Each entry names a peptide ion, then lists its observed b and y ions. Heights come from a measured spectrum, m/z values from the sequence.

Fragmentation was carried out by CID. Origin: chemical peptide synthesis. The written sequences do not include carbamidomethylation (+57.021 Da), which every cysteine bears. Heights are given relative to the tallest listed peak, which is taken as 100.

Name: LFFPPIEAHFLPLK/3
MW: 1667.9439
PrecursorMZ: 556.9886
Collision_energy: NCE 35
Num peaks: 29
261.1598 13 b2
357.2496 1 y3
377.7342 1 y6++
408.2282 5 b3
413.2527 1 y7++
470.3337 11 y4
477.7740 1 y8++
505.2809 1 b4
526.7818 1 b9++
582.8424 2 y10++
602.3337 1 b5
617.4021 1 y5
631.3688 40 y11++
656.8581 1 b11++
704.9030 100 y12++
705.3845 100 b12++
715.4178 1 b6
754.4610 1 y6
761.9265 1 b13++
778.4372 4 y13++
825.4981 1 y7
844.4603 1 b7
954.5407 1 y8
1052.5564 1 b9
1067.6248 1 y9
1164.6776 1 y10
1199.6248 1 b10
1261.7303 1 y11
1312.7089 1 b11

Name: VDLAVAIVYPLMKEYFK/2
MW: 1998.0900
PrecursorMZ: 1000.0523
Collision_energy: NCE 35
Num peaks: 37
294.1812 1 y2
328.1867 2 b3
399.2238 2 b4
457.2445 22 y3
498.2922 1 b5
528.2833 2 y8++
569.3293 15 b6
586.2871 21 y4
659.3492 1 y10++
682.4134 23 b7
707.4124 10 b13++
714.3821 3 y5
751.4098 3 y12++
771.9337 11 b14++
781.4818 5 b8
836.4626 3 y14++
845.4226 11 y6
853.4653 3 b15++
893.0046 73 y15++
944.5452 15 b9
950.5181 5 y16++
958.5067 11 y7
1041.5979 1 b10
1055.5594 7 y8
1154.6820 2 b11
1218.6228 2 y9
1285.7224 3 b12
1317.6912 4 y10
1413.8174 100 b13
1430.7753 1 y11
1501.8124 1 y12
1542.8600 67 b14
1600.8807 1 y13
1671.9178 1 y14
1705.9233 1 b15
1785.0020 4 y15
1852.9917 1 b16

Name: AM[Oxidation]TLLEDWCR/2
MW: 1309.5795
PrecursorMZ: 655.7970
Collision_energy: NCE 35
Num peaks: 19
219.0798 13 b2
320.1275 16 b3
335.1496 16 y2
383.1529 1 y5++
433.2115 18 b4
439.6949 3 y6++
496.2369 3 y7++
521.2289 29 y3
546.2956 23 b5
620.2784 9 y9++
636.2559 52 y4
675.3382 10 b6
765.2985 98 y5
790.3651 13 b7
878.3825 100 y6
976.4445 9 b8
991.4666 27 y7
1092.5143 62 y8
1136.4751 9 b9

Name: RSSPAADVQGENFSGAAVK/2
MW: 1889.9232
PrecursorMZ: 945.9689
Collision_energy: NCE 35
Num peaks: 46
317.2183 2 y3
331.1725 7 b3
388.2554 12 y4
428.2252 10 b4
445.2769 18 y5
456.7303 4 b9++
485.2411 4 b10++
490.2458 3 y10++
499.2623 9 b5
532.3090 13 y6
554.2751 21 y11++
570.2994 15 b6
603.8093 4 y12++
606.7838 3 b12++
661.3228 3 y13++
679.3774 11 y7
680.3180 19 b13++
685.3264 100 b7
732.3599 13 y15++
752.3448 9 b15++
784.3948 22 b8
787.8633 24 b16++
793.4203 22 y8
823.3819 23 b17++
824.4023 6 y17++
867.9183 7 y18++
872.9161 34 b18++
912.4534 58 b9
922.4629 17 y9
969.4749 4 b10
979.4843 13 y10
1098.5175 26 b11
1107.5430 11 y11
1206.6113 54 y12
1212.5603 16 b12
1321.6383 4 y13
1359.6288 17 b13
1392.6754 8 y14
1446.6608 9 b14
1503.6823 4 b15
1560.7653 2 y16
1574.7194 14 b16
1645.7565 22 b17
1647.7972 2 y17
1734.8293 2 y18
1744.8250 10 b18